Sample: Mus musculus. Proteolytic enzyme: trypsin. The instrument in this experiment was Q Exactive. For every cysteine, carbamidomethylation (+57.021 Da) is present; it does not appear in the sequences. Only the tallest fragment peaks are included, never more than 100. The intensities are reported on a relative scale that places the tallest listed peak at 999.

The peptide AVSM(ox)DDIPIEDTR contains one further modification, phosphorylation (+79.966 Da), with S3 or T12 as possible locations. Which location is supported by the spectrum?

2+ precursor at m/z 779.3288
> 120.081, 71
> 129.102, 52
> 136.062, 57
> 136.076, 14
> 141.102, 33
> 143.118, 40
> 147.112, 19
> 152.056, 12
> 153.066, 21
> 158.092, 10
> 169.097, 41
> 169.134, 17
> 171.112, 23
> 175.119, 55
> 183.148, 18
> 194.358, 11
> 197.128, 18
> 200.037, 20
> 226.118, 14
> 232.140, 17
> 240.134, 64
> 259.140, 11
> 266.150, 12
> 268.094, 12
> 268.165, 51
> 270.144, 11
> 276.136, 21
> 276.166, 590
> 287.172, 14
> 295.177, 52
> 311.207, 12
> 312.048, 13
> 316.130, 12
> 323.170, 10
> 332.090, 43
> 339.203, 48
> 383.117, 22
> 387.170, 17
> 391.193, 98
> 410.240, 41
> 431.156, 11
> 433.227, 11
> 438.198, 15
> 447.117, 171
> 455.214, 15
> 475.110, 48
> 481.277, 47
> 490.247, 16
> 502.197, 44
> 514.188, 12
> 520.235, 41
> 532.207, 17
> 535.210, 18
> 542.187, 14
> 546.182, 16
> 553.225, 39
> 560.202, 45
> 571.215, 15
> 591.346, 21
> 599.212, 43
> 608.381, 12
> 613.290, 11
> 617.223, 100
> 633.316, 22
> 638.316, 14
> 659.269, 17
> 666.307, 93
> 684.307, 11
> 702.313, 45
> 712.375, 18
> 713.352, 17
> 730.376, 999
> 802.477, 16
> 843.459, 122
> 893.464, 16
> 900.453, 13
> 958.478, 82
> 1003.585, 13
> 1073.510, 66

The fragment evidence, y2 at 276.166, y6 at 730.376 and y7 at 843.459, agrees with S3 but not with T12. Result: site S3, AVS(ph)M(ox)DDIPIEDTR.

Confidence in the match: 0.99
Assigned peaks: a2 (143.12); y1-NH3 (158.09); b2 (171.11); y1 (175.12); b3-H3PO4 (240.13); y2-NH3 (259.14); y2 (276.17); b4-H3PO4 (387.17); y3 (391.19); PIED internal (455.21); b5-H3PO4 (502.20); y4 (520.24); b6-H3PO4 (617.22); y5 (633.32); y6-NH3 (713.35); y6 (730.38); y7 (843.46); y8 (958.48); y9 (1073.51)